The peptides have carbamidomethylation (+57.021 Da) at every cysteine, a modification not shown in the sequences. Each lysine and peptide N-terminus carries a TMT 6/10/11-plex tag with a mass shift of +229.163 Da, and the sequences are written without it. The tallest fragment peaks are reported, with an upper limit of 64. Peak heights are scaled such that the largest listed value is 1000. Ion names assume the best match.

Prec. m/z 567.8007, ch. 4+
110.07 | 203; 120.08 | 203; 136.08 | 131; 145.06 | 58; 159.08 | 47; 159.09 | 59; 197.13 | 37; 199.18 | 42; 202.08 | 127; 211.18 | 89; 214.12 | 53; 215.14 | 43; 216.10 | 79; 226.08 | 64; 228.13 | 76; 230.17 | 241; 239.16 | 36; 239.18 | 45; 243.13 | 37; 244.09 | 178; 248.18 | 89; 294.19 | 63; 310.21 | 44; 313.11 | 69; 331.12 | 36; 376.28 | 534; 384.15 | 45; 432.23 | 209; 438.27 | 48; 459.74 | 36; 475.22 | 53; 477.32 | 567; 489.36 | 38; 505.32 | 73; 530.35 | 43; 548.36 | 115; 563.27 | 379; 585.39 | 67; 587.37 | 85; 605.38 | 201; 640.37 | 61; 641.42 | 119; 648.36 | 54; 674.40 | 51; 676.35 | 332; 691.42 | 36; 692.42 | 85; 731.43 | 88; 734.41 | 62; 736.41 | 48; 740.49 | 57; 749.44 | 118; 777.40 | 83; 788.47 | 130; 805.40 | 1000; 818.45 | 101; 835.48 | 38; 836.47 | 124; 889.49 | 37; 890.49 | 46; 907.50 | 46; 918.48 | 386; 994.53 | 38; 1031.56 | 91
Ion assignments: 145.06: int SG | 159.08: int SA | 215.14: int LE-CO | 216.10: int ASG | 226.08: int NE-H2O | 228.13: int IN | 230.17: cleaved tag | 239.16: y2^2+ | 243.13: int LE | 244.09: int NE | 294.19: y4-H2O^2+ | 313.11: int NES-H2O | 331.12: int NES | 376.28: y1 | 432.23: b2 | 477.32: y2 | 530.35: y3-H2O | 548.36: y3 | 563.27: b3 | 587.37: y4-H2O | 605.38: y4 | 648.36: a4 | 674.40: y5-H2O | 676.35: b4 | 692.42: y5 | 731.43: y6-H2O | 749.44: y6 | 777.40: a5 | 805.40: b5 | 818.45: y7-H2O | 836.47: y7 | 889.49: y8-H2O | 890.49: y8-NH3 | 907.50: y8 | 918.48: b6 | 994.53: y9 | 1031.56: b7
Likeliest peptide: SDMLEIINESASGSGATK
Confidence in the match: 0.99
Calculated monoisotopic mass: 2267.1721 Da
Mass error: +0.7 ppm
Explained intensity: 74%
Backbone bonds with an ion: 15 of 17
Protein: NAD(P)-dependent oxidoreductase (EU348_10615, A0A411DMR2)
Position in protein: 196-213
Precursor neutral mass: 2267.174 Da
Order taken from the database: S1-D2, N8-E9

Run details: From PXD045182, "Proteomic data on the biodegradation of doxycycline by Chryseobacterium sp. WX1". Organism(s): Chryseobacterium sp. P567. The sample: strain: WX1; material: cells; time: 24 h; medium: doxycycline degradation medium. The enzyme used for digestion was trypsin. Instrument = Orbitrap Exploris 480; fragmentation = HCD.